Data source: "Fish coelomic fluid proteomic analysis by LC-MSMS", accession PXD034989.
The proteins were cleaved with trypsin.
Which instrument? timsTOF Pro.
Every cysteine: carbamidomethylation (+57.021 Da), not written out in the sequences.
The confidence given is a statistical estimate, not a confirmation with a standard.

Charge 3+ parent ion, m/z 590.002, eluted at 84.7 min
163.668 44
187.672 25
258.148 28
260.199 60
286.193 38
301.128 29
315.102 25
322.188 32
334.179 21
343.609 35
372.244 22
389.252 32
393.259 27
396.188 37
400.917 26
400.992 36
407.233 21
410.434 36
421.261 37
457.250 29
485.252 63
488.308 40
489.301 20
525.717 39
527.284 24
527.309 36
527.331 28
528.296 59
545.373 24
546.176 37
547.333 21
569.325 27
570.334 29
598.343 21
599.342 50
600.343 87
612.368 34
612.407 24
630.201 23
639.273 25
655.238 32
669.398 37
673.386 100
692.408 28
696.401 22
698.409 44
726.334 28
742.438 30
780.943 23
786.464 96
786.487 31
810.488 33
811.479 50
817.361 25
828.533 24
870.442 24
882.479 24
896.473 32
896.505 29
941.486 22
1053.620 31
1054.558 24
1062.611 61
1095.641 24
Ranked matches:
1. DGIVLAHYIIQGVELK, 0.90
Intensity explained: 33%
Cleavages seen: 7 of 15
Measured neutral mass: 1766.984 Da
Residues whose order the peaks leave open: D1-V4, L5-A6, Y8-I9, Q11-G12, V13-E14, L15-K16
Assignments: y2 at 260.20; y4 at 488.31; y6 at 673.39; y7 at 786.46; y9 at 1062.61; y10++ at 600.34; y12++ at 692.41; b6 at 569.33; b10 at 1095.64; y5-H2O at 527.31; y5-NH3 at 528.30; a3 at 258.15; int LAH at 322.19; int LAHY at 485.25